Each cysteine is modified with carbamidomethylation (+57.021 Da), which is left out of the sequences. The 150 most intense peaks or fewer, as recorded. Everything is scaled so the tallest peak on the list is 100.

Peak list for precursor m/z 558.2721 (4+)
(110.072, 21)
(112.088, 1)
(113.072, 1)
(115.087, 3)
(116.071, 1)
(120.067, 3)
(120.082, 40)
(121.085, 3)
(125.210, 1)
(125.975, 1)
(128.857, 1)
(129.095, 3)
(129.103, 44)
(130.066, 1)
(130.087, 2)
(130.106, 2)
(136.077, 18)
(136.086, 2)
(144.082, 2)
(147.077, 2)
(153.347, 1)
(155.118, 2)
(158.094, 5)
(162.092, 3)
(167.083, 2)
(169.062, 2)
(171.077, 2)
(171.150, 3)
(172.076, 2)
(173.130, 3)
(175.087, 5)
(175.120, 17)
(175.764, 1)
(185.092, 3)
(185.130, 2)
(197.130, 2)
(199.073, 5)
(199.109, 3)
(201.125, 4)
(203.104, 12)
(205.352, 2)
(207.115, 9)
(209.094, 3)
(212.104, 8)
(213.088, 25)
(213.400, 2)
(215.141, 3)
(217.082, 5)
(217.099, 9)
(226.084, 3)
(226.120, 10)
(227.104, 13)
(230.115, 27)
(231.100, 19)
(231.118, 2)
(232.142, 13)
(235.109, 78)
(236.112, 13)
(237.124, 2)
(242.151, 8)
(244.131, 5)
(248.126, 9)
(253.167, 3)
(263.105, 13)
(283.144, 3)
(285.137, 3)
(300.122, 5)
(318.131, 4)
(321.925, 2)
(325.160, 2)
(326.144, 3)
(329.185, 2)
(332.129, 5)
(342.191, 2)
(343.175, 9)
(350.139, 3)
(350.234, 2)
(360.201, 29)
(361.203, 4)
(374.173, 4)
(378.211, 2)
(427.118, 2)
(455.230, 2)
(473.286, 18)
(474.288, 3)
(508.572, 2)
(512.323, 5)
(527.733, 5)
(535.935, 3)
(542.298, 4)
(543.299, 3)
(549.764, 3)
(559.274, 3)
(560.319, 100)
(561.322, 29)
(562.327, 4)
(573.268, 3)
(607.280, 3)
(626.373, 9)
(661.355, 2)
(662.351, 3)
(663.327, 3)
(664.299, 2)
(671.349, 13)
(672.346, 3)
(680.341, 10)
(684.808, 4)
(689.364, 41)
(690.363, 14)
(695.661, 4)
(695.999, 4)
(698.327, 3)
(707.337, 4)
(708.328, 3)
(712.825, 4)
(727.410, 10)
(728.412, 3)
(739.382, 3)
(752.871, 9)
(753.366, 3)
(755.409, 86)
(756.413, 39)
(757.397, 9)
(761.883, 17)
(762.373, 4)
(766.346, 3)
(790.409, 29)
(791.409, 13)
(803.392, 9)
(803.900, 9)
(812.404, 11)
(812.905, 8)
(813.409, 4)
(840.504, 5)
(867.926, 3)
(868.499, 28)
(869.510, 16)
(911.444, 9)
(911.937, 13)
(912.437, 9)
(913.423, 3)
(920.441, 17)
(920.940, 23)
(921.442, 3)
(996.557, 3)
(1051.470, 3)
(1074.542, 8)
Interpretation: KDFSETYERFHTESLQGR (prob. 0.99)
Precursor mass error: +6.4 ppm
Cleavages seen: 13 of 17
Protein's organism: Homo sapiens
Neutral mass: 2229.059 Da
Order not shown by the fragments: K1-D2, S4-E5, E8-R9, F10-H11
Identified fragments:
110.072,H immonium
112.088,R-NH3 immonium
120.082,F immonium
121.085,F immonium 13C
136.077,Y immonium
158.094,y1-NH3
173.130,int. SL-CO
175.120,y1
199.073,int. SE-H2O
201.125,int. SL
203.104,int. ET-CO
207.115,int. FS-CO
213.088,int. ET-H2O
217.082,int. SE
217.099,int. FS-H2O
226.120,b2-H2O
227.104,b2-NH3
231.100,int. ET
232.142,y2
235.109,int. FS
236.112,int. FS 13C
242.151,int. LQ
244.131,b2
263.105,int. DF
285.137,int. FH
300.122,int. SET-H2O
318.131,int. SET
329.185,int. SLQ
332.129,int. DFS-H2O
342.191,y3-H2O
343.175,y3-NH3
350.139,int. DFS
360.201,y3
361.203,y3 13C
374.173,b3-NH3
455.230,y8-H2O++
473.286,y4
474.288,y4 13C
560.319,y5
561.322,y5 13C
562.327,y5 13C2
607.280,b5
671.349,y6-H2O
680.341,y11++
689.364,y6
690.363,y6 13C
708.328,b6
752.871,y12-H2O++
753.366,y12-H2O++ 13C
761.883,y12++
790.409,y7
791.409,y7 13C
803.392,y13-H2O++
803.900,y13-H2O++ 13C
812.404,y13++
812.905,y13++ 13C
813.409,y13++ 13C2
867.926,y14-H2O++
911.444,y15-H2O++
920.441,y15++
920.940,y15++ 13C
921.442,y15++ 13C2
1074.542,y9

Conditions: The origin of the sample is Homo sapiens. The protease here was trypsin. Fragment ions were generated by HCD.